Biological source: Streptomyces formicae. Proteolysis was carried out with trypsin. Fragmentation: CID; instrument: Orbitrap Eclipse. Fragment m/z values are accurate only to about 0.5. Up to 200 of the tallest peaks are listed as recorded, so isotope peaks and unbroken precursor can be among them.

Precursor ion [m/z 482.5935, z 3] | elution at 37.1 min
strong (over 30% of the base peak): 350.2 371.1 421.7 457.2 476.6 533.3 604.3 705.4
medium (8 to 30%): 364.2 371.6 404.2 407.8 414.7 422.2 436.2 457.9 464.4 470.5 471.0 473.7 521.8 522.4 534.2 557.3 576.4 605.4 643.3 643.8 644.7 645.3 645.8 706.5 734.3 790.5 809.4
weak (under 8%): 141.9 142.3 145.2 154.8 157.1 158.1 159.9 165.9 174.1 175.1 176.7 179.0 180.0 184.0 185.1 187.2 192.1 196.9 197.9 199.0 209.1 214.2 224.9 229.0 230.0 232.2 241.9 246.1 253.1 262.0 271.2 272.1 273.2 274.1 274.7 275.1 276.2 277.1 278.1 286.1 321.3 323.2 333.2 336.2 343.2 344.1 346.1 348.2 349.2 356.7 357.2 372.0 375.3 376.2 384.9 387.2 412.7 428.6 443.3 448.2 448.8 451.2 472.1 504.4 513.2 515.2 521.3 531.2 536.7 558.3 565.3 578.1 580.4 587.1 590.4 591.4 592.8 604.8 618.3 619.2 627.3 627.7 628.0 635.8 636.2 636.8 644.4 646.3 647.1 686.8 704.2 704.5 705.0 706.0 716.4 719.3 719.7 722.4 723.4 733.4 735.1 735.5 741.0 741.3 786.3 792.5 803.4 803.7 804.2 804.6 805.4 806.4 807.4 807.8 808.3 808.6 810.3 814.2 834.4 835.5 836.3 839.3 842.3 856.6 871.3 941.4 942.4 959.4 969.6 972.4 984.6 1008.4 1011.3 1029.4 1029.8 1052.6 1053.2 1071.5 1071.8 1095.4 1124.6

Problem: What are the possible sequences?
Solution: {"[TMTpro]-ATLDHAEAASR": "99%"}

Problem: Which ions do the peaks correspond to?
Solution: 175.1 (y1) | 333.2 (y3) | 404.2 (y4) | 533.3 (y5) | 604.3 (y6) | 741.3 (y7) | 371.1 (y7++) | 376.2 (b1) | 590.4 (b3) | 705.4 (b4) | 421.7 (b5++) | 457.2 (b6++) | 521.8 (b7++) | 557.3 (b8++) | 476.6 (parent-H2O+++) | 534.2 (y5 isotope)